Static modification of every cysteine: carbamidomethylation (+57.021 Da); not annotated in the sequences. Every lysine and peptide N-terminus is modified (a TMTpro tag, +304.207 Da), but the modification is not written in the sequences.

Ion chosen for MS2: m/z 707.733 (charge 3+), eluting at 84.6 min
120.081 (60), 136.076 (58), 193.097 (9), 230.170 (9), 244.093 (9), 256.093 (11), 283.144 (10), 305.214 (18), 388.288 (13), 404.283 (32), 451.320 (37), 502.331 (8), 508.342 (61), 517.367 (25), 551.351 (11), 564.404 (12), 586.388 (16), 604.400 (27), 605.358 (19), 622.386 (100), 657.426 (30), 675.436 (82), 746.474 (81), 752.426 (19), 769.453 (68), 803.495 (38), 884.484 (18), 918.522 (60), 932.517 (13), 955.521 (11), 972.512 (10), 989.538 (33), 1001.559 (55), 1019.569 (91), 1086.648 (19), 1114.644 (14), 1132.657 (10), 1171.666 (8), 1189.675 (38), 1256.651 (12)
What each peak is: 622.386 y3, 1019.569 b8, 675.436 b4, 746.474 b5, 769.453 y4, 508.342 y2, 120.081 immonium F, 918.522 b7, 136.076 immonium Y, 1001.559 b8-H2O, 803.495 b6, 1189.675 b10, 451.320 y1, 989.538 y6, 404.283 b1, 657.426 b4-H2O, 604.400 b3, 517.367 b2, 605.358 y3-NH3, 752.426 y4-NH3, 305.214 whole tag, 586.388 b3-H2O, 1114.644 b9-H2O, 932.517 y5, 1132.657 b9, 972.512 y6-NH3, 244.093 internal AGD, 1171.666 b10-H2O
Interpretation: VLSAAGDTLGYFNGK
Confidence: high, 99%
Modified residues: only the fixed ones; Theoretical neutral mass: 2120.1763 Da; Bonds covered: 14 of 14; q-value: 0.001; Species: Rattus norvegicus

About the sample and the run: The specimen is from Rattus norvegicus. Recorded for this sample: material: hippocampus; time: aged (70 weeks old at start); tmt mix: ethanol gavage and water gavage rats; fraction: 14. Cleavage enzyme: trypsin. Acquired on Q Exactive HF.